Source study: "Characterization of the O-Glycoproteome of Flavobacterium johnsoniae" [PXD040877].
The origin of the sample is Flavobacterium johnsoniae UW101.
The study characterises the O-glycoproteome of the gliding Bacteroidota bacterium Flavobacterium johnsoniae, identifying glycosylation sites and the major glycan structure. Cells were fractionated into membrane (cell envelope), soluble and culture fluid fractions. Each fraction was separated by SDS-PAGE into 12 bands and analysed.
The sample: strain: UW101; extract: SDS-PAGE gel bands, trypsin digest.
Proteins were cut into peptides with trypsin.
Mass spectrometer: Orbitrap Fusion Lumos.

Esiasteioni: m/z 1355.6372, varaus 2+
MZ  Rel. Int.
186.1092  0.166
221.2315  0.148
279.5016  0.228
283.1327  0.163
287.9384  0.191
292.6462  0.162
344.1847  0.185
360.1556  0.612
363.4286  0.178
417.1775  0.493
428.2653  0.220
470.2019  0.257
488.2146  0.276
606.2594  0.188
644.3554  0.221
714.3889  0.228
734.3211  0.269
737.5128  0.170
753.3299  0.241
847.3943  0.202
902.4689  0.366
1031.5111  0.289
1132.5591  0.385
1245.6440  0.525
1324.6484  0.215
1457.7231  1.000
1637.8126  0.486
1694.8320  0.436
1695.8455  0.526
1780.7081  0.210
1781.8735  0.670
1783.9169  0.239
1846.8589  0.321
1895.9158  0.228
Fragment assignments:
ion	m/z
y4	428.2653
y7 +TNA	714.3889
y9 +ST	902.4689
y10 +E	1031.5111
y11 +T	1132.5591
y12 +I	1245.6440
y14 +PD	1457.7231
b5	488.2146
y16-CH4SO	1637.8126
y17-CH4SO	1694.8320
y18-CH4SO	1781.8735
b5-H2O	470.2019
b7-H2O	734.3211
b8-H2O	847.3943
int PFD	360.1556
int GPFD	417.1775
y17-CH4SO iso1	1695.8455
Leading candidate: AGPFDYTISGPM[Oxidation]PDITESTTNAGPVR (90%)
Modifications: oxidation on M12
Molecular formula: C117H180N30O42S
Monoisotopic mass: 2709.2592 Da
Precursor mass error: +0.2 ppm
Bond coverage: 8 of 25
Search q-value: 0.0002
Protein: SprB (sprB, A1E5U5)
Species: Flavobacterium johnsoniae
Order taken from the database: A1-D5, Y6-M12, P13-D14, S18-T19, T20-A22, G23-R26